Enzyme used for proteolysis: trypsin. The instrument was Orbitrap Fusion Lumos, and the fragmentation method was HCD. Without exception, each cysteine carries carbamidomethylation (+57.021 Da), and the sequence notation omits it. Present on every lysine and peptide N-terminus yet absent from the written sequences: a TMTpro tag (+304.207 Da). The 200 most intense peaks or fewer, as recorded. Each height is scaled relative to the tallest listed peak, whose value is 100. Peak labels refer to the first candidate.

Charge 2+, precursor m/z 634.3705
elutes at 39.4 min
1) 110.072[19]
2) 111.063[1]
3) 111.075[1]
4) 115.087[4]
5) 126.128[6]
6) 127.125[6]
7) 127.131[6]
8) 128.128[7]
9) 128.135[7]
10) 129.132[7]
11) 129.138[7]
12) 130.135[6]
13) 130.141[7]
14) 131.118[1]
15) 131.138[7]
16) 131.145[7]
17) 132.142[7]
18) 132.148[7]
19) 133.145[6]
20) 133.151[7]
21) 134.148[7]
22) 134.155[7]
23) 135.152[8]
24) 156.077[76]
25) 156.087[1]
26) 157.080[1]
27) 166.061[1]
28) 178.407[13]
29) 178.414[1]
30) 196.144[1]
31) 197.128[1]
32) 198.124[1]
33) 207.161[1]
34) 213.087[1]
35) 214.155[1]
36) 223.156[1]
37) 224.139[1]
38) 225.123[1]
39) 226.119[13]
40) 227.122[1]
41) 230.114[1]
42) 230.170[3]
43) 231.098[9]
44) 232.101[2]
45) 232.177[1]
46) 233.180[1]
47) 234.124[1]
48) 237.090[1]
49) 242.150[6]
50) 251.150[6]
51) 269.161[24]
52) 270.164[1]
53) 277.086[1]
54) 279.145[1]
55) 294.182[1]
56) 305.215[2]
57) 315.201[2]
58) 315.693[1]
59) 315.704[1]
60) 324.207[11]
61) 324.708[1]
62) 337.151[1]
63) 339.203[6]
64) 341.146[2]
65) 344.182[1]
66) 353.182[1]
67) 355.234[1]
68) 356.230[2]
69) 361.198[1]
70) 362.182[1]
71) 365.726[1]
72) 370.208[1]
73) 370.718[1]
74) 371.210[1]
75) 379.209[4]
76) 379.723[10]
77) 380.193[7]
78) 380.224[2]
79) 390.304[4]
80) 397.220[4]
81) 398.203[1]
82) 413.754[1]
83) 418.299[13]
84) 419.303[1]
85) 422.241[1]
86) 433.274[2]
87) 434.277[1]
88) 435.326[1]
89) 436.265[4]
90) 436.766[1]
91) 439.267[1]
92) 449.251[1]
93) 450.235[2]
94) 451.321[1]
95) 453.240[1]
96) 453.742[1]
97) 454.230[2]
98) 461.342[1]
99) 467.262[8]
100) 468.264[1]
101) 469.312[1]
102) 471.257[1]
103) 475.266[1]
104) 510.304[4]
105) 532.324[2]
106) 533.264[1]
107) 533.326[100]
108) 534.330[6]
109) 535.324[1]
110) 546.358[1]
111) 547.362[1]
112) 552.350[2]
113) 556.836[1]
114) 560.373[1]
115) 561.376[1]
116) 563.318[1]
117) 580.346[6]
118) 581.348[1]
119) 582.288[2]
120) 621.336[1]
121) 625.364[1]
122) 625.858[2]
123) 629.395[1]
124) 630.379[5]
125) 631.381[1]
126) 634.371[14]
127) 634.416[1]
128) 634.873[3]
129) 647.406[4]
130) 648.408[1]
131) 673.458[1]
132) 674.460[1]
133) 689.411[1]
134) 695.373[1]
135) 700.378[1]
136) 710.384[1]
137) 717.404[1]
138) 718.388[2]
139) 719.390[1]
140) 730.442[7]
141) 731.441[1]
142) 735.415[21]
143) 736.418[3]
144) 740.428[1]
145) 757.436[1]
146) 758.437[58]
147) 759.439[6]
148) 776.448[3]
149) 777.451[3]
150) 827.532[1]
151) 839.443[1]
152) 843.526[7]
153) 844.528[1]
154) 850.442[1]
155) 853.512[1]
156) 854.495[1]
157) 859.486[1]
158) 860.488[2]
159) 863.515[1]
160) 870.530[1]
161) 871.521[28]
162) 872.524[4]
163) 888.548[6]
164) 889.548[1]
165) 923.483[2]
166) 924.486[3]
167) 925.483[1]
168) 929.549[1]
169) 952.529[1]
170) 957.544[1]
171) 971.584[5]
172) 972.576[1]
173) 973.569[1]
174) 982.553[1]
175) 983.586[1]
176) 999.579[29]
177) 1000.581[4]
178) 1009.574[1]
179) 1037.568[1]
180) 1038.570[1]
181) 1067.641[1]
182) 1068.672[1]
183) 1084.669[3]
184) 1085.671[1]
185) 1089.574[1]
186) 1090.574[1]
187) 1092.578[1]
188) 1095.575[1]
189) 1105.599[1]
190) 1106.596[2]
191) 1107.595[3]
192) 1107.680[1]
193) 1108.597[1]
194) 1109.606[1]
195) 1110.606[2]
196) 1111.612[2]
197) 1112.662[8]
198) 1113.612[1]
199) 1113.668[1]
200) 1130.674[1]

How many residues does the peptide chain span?
8 residues.

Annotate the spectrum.
  156.077 y1+
  269.161 y2+
  397.220 y3+
  510.304 y4+
  735.415 y6+
  850.442 y7+
  418.299 b1+
  533.326 b2+
  630.379 b3+
  758.437 b4+
  871.521 b5+
  999.579 b6+
  1112.662 b7+
  251.150 y2-H2O+
  379.209 y3-H2O+
  380.193 y3-NH3+
  621.336 y5-NH3+
  718.388 y6-NH3+
  740.428 b4-H2O+
  853.512 b5-H2O+
  854.495 b5-NH3+
  982.553 b6-NH3+
  390.304 a1+
  730.442 a4+
  843.526 a5+
  971.584 a6+
  1084.669 a7+
  625.364 precursor-H2O++
  625.858 precursor-NH3++
  634.371 precursor++
  198.124 int(PQ-CO)
  213.087 int(DP)
  214.155 int(QL-CO)
  226.119 int(PQ)
  242.150 int(QL)
  339.203 int(PQL)
  341.146 int(DPQ)
  355.234 int(LQL)
  370.208 int(QLQ)
  454.230 int(DPQL)
  467.262 int(PQLQ)
  580.346 int(PQLQL)
  110.072 imm. H
  305.215 tag ion
  126.128 tag reporter
  127.125 tag reporter
  127.131 tag reporter
  128.128 tag reporter
  128.135 tag reporter
  129.132 tag reporter
  129.138 tag reporter
  130.135 tag reporter
  130.141 tag reporter
  131.138 tag reporter
  131.145 tag reporter
  132.142 tag reporter
  132.148 tag reporter
  133.145 tag reporter
  133.151 tag reporter
  134.148 tag reporter
  134.155 tag reporter
  135.152 tag reporter
  111.075 imm. H M+1
  157.080 y1+ M+1
  227.122 int(PQ) M+1
  270.164 y2+ M+1
  419.303 b1+ M+1
  468.264 int(PQLQ) M+1
  534.330 b2+ M+1
  581.348 int(PQLQL) M+1
  631.381 b3+ M+1
  634.873 precursor++ M+1
  719.390 y6-NH3+ M+1
  731.441 a4+ M+1
  736.418 y6+ M+1
  759.439 b4+ M+1
  844.528 a5+ M+1
  872.524 b5+ M+1
  1000.581 b6+ M+1
  1085.671 a7+ M+1
  1113.668 b7+ M+1

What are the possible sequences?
{"LDPQLQLH": "99%"}

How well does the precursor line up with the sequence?
The calculated value is m/z 634.3701, and the resulting error is +0.6 ppm.

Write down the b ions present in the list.
b1, b2, b3, b4, b5, b6 and b7.